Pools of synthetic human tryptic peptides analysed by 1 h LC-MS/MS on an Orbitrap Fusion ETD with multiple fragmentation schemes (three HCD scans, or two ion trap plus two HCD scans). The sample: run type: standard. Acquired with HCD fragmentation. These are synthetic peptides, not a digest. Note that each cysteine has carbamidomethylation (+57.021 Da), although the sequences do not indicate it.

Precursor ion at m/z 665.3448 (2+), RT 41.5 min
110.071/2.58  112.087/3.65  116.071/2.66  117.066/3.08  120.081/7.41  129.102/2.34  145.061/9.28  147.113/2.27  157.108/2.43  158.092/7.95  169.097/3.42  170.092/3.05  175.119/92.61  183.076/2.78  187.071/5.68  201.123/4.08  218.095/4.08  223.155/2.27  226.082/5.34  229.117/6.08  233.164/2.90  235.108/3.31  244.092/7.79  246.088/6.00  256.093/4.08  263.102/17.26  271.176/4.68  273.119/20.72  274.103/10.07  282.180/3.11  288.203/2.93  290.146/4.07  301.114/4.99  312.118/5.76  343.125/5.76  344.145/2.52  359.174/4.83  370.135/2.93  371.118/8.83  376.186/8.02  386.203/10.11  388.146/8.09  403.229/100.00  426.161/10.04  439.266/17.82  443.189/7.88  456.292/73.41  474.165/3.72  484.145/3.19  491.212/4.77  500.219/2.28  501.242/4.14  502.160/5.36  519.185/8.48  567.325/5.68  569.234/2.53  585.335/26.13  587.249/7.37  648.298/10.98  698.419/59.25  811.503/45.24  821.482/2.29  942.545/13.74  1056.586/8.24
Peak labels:
112.087: imm. R-NH3
117.066: a2+
145.061: b2+
157.108: y1-H2O+
158.092: y1-NH3+
169.097: internal PA
175.119: y1+
187.071: internal GE
218.095: internal NM-CO
226.082: internal EN-H2O
244.092: internal EN
246.088: internal NM
256.093: b3-H2O+
271.176: y2-NH3+
274.103: b3+
282.180: internal PAL
288.203: y2+
301.114: internal GEN
359.174: internal NML
370.135: b4-H2O+
371.118: b4-NH3+
388.146: b4+
439.266: y4-NH3+
456.292: y4+
502.160: b5-NH3+
519.185: b5+
567.325: y5-H2O+
585.335: y5+
698.419: y6+
811.503: y7+
942.545: y8+
1056.586: y9+
ID: SGENMLLEPALR
Certainty: 99%
Bonds covered: 9 of 11
Observed mass: 1328.675 Da
Residues the ladder does not order: S1-G2, P9-A10